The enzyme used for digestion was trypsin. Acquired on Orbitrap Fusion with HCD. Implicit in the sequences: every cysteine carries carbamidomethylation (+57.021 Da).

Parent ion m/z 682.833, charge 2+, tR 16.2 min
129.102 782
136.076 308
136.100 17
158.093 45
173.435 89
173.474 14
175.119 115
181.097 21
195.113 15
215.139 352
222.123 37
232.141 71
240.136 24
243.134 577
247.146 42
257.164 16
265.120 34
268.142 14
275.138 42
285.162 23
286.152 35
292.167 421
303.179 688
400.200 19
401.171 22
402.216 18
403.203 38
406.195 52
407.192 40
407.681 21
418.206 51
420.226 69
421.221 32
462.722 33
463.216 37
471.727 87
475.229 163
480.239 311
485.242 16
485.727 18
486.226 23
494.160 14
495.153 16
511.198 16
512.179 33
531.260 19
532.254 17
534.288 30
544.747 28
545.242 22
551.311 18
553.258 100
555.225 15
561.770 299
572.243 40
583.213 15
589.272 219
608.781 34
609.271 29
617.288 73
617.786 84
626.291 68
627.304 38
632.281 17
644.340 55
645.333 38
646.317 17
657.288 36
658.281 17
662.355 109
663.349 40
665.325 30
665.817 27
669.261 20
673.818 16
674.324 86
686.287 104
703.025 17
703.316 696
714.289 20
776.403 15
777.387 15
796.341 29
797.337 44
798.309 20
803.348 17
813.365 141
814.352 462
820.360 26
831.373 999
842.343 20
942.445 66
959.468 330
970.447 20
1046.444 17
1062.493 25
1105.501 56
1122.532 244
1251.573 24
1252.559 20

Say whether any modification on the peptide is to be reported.
No, none.

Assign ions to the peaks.
175.119 is y1, 232.141 is y2, 303.179 is y3, 418.206 is y4, 475.229 is y5, 589.272 is y6, 703.316 is y7, 831.373 is y8, 959.468 is y9, 480.239 is y9(2+), 1122.532 is y10, 561.770 is y10(2+), 1251.573 is y11, 626.291 is y11(2+), 243.134 is b2, 406.195 is b3, 534.288 is b4, 662.355 is b5, 776.403 is b6, 1062.493 is b9, 158.093 is y1-NH3, 286.152 is y3-NH3, 400.200 is y4-H2O, 572.243 is y6-NH3, 686.287 is y7-NH3, 813.365 is y8-H2O, 814.352 is y8-NH3, 407.681 is y8-NH3(2+), 942.445 is y9-NH3, 471.727 is y9-NH3(2+), 1105.501 is y10-NH3, 553.258 is y10-NH3(2+), 617.288 is y11-H2O(2+), 644.340 is b5-H2O, 645.333 is b5-NH3, 215.139 is a2, 674.324 is prec-NH3(2+), 257.164 is int KQ, 292.167 is int YK, 420.226 is int YKQ, 136.076 is imm. Y, 617.786 is y11-H2O(2+) isotope

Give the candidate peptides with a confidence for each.
LEYKQNNGDAGR
Conf.: very strong, 99%

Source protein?
Major outer membrane protein (HMPREF0397_1003, D5RCR8), residues 153 to 164.

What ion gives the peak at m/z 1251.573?
The peak at m/z 1251.573 is assigned to y11, which represents the last 11 residues (EYKQNNGDAGR), charge 1+.

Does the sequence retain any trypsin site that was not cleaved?
The sequence shows 1: after K4.